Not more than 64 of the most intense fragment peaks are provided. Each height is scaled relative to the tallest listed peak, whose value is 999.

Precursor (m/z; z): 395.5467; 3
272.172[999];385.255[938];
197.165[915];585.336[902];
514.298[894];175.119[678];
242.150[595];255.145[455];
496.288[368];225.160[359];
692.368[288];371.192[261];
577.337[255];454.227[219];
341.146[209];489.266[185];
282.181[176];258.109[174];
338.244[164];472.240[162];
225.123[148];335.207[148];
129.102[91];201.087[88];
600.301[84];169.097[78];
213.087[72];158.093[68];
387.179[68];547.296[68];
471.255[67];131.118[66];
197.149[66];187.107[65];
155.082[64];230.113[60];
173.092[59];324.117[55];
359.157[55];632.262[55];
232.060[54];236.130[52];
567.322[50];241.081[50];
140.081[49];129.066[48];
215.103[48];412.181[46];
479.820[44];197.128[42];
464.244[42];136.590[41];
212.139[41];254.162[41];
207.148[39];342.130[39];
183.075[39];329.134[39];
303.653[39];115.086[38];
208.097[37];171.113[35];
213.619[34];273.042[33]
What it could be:
1. IQETQAELPR - secure
Modified residues: none
Calculated mass: 1183.6197 Da
Backbone bonds with an ion: 8 of 9
Protein's organism: Homo sapiens
Precursor neutral mass: 1183.618 Da
Identified fragments: [(175.119, "y1"), (272.172, "y2"), (136.590, "y2^2"), (385.255, "y3"), (514.298, "y4"), (585.336, "y5"), (242.150, "b2"), (371.192, "b3"), (472.240, "b4"), (600.301, "b5"), (158.093, "y1-NH3"), (254.162, "y2-H2O"), (255.145, "y2-NH3"), (496.288, "y4-H2O"), (567.322, "y5-H2O"), (225.123, "b2-NH3"), (454.227, "b4-H2O"), (173.092, "int. AE-CO"), (183.075, "int. AE-H2O"), (201.087, "int. AE"), (230.113, "int. TQ"), (258.109, "int. QE"), (341.146, "int. QET-H2O"), (359.157, "int. QET")]

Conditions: Species sampled: Homo sapiens. Peptides were produced with trypsin as the protease. Fragment ions were generated by HCD.